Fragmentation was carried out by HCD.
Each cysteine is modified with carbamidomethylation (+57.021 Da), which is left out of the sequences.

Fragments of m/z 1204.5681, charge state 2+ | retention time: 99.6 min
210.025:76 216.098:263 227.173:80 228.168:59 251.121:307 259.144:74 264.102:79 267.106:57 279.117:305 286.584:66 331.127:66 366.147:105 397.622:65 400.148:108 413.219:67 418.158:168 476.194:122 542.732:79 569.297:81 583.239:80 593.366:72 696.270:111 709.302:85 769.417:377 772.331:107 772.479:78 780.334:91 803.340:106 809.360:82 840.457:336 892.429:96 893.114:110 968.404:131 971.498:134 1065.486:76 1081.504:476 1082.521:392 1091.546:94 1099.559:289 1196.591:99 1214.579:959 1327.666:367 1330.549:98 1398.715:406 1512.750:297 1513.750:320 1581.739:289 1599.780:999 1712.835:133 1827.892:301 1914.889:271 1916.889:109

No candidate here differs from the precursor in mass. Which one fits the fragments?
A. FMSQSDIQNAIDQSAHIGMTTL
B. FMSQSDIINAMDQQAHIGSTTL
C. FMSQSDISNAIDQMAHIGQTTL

It's C: FMSQSDISNAIDQMAHIGQTTL. Matched b and y ions per candidate: 8 for A, 8 for B and 14 for C.

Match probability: 0.99
Matched peaks:
216.098,internal-SQ
251.121,a2
279.117,b2
331.127,internal-QSD
366.147,b3
418.158,internal-SQSD
476.194,b4-H2O
696.270,b6
769.417,y7
809.360,b7
840.457,y8
971.498,y9
1082.521,y10-NH3
1099.559,y10
1196.591,y11-H2O
1214.579,y11
1327.666,y12
1398.715,y13
1512.750,y14
1513.750,y14 isotope
1599.780,y15
1827.892,y17